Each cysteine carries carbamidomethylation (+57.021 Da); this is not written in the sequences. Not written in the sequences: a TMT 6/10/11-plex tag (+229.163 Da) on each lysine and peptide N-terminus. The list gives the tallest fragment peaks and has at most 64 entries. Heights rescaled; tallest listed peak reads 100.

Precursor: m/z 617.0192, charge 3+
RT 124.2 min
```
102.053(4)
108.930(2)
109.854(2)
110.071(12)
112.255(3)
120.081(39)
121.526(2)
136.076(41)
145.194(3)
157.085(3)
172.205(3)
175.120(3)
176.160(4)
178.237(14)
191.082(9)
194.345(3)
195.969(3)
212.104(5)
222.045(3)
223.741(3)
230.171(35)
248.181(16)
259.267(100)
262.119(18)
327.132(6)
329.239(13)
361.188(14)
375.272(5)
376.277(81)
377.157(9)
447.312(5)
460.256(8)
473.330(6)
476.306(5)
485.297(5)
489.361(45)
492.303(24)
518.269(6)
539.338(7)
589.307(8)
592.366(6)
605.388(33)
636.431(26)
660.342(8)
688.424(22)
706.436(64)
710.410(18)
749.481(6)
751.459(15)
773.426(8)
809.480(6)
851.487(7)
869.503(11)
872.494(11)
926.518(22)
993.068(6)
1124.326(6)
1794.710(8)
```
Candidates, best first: {"VYITYGTADFLK": 0.99}
Modified residues: only the fixed ones
Formula: C83[13C]8H139N15[15N]2O23
Calculated monoisotopic mass: 1848.0439 Da
Error: -4.4 ppm
Backbone bonds with an ion: 10 of 11
Protein: Heme-degrading monooxygenase HmoB (hmoB, P38049)
Organism: Bacillus subtilis
Stretches of unproven order: T7-A8
Peak identities: y1 (376.277), y2 (489.361), y3 (636.431), y4 (751.459), b1 (329.239), b2 (492.303), b3 (605.388), b4 (706.436), b5 (869.503), b6 (926.518), b4-H2O (688.424), b5-H2O (851.487), imm F (120.081), imm Y (136.076), cleaved tag (230.171)

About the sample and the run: Sample origin: Bacillus subtilis PY79. The sample: strain: PY79; material: mature spores; extract: high pH reversed-phase peptide fraction; fraction: 6. Cleavage enzyme: trypsin. Data were collected on Orbitrap Fusion.